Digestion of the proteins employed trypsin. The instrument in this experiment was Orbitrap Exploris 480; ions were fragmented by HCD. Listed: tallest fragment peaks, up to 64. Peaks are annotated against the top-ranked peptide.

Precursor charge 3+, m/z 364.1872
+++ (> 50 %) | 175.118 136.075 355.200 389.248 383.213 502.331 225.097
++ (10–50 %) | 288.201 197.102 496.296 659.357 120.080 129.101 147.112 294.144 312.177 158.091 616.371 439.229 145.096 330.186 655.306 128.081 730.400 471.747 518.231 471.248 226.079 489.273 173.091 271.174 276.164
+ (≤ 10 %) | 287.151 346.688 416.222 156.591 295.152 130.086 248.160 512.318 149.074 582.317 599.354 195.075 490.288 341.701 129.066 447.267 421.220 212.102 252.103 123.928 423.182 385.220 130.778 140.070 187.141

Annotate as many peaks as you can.
136.075: imm. Y
156.591: y2++
158.091: y1-NH3
175.118: y1
295.152: y2-NH3
312.177: y2
330.186: y5++
383.213: y3
416.222: y7++
471.248: y8-H2O++
471.747: y8-NH3++
496.296: y4
659.357: y5
730.400: y6

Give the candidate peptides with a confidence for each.
MQTAYLAHR
Certainty: confident, 99%

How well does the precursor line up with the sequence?
Compared with the calculated m/z (364.1869), the error amounts to +0.8 ppm.